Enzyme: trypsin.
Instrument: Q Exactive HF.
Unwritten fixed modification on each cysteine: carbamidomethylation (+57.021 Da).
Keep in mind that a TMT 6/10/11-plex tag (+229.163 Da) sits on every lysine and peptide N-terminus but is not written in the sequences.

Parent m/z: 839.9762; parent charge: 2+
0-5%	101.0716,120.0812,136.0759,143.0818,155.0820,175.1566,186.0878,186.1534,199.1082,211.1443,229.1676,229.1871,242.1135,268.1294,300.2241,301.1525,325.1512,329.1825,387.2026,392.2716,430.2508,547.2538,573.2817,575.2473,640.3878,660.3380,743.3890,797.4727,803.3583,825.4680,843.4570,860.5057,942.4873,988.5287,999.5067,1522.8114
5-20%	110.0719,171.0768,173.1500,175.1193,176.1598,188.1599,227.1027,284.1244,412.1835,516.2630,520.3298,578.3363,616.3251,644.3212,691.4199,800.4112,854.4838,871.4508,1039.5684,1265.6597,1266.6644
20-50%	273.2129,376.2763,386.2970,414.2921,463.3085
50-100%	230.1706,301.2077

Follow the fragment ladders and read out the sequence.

Precursor neutral mass is 1677.938 Da (m/z 839.9762, charge state 2+).

y series, reading in from the C-terminus, initial value water plus a proton (19.018):
y1 376.2763: +357.2585 = K(+229.16)
y2 463.3085: +87.0322 = S
y3 578.3363: +115.0278 = D
y4 691.4199: +113.0836 = L/I
y5 854.4838: +163.0639 = Y
y7 1039.5684: +185.0846 = perhaps A + N, or G + Q (order unknown)
y9 1265.6597: +226.0913 = perhaps E + P (order unknown)
Remainder from the last y ion to MH+: 413.29 = perhaps A + L/I, after taking off the terminal +229.16 (order unknown)

b series read N-terminus first; origin at a proton (1.007):
b1 301.2077: +300.2004 = A with the terminal +229.16
b2 414.2921: +113.0844 = L/I
b4 640.3878: +226.0957 = perhaps E + P (order unknown)
b6 825.4680: +185.0802 = perhaps A + N, or G + Q (order unknown)
b7 988.5287: +163.0607 = Y

From these steps alone: AL<gap 226.0957><gap 185.0802>YLDSK. L = Leu or Ile.

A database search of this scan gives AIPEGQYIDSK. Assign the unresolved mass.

PE accounts for the 226.0957 gap (calc. 226.095).
GQ accounts for the 185.0802 gap (calc. 185.080).
Calculated mass 1677.934 Da; observed 1677.938 Da.

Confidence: 99%
What each peak is:
Imm-Q 101.0716
Imm-Y 136.0759
int(GQ) 186.0878
int(PE-CO) 199.1082
int(IP) 211.1443
int(PE) 227.1027
whole tag 230.1706
a1 273.2129
int(PEG) 284.1244
b1 301.2077
y1 376.2763
a2 386.2970
int(PEGQ) 412.1835
b2 414.2921
y2 463.3085
int(PEGQY) 575.2473
y3 578.3363
b4 640.3878
y4 691.4199
a6 797.4727
b6 825.4680
y5 854.4838
b7 988.5287
y7 1039.5684
y9 1265.6597
y9 isotope 1266.6644